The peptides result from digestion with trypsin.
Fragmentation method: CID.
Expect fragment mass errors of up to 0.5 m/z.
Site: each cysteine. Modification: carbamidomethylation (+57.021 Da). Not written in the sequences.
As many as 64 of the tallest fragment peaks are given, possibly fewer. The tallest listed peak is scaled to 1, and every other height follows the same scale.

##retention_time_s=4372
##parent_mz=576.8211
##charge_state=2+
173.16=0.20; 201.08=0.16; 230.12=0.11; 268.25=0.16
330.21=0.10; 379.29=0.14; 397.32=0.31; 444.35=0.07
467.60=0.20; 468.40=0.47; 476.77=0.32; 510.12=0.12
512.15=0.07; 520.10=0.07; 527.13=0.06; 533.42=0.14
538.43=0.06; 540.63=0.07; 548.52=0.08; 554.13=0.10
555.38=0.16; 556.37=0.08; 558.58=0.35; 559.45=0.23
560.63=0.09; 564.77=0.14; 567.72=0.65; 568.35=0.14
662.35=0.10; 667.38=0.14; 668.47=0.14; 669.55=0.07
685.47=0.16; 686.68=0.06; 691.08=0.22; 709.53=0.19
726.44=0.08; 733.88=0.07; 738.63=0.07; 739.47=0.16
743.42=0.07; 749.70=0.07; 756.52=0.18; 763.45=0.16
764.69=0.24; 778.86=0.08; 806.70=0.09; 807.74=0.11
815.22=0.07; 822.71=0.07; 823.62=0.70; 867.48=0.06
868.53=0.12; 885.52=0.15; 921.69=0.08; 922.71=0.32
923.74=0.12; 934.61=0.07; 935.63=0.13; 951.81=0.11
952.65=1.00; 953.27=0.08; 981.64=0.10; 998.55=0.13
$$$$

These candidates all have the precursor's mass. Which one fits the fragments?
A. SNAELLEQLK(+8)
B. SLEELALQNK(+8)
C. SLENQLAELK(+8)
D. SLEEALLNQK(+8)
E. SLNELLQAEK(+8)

C.

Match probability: 99%
Interpreted peaks: 173.16 a2, 201.08 b2, 268.25 y2, 330.21 b3, 379.29 y3-H2O, 397.32 y3, 444.35 b4, 468.40 y4, 476.77 y8^2, 533.42 y9^2, 555.38 b5-NH3, 556.37 b5-NH3 iso1, 567.72 precursor-H2O^2, 667.38 b6-H2O, 668.47 b6-NH3, 669.55 b6-NH3 iso1, 685.47 b6, 709.53 y6, 739.47 b7-NH3, 756.52 b7, 823.62 y7, 867.48 b8-H2O, 868.53 b8-NH3, 885.52 b8, 934.61 y8-H2O, 935.63 y8-NH3, 952.65 y8, 981.64 b9-NH3, 998.55 b9